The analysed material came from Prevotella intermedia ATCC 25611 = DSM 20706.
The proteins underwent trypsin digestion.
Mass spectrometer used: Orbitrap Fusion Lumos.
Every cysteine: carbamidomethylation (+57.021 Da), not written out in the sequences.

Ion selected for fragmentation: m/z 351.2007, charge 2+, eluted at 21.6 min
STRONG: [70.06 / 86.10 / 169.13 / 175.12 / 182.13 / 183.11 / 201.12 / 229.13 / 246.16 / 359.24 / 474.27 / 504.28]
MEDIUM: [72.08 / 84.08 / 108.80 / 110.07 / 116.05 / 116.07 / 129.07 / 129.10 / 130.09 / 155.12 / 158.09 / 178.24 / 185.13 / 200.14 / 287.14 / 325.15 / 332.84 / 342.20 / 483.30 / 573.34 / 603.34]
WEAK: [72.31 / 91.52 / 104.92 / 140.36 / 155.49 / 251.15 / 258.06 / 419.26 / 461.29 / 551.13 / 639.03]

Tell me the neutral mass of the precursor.
700.387 Da, found by subtracting 1.00728 from the m/z and multiplying the difference by 2.

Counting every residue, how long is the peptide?
Residue count: 7.

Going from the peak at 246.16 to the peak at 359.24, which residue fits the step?
Spacing 113.08 -> leucine or isoleucine (L/I), residue mass 113.08.

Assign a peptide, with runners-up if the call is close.
GAVDIAR
Certainty: 98%
Alternatives: n/a

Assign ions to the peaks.
72.08 immonium V; 86.10 immonium L/I; 129.07 b2+; 158.09 y1-NH3+; 175.12 y1+; 185.13 int. IA; 200.14 a3+; 229.13 y2-NH3+; 246.16 y2+; 325.15 b4-H2O+; 342.20 p-H2O++; 359.24 y3+; 474.27 y4+; 573.34 y5+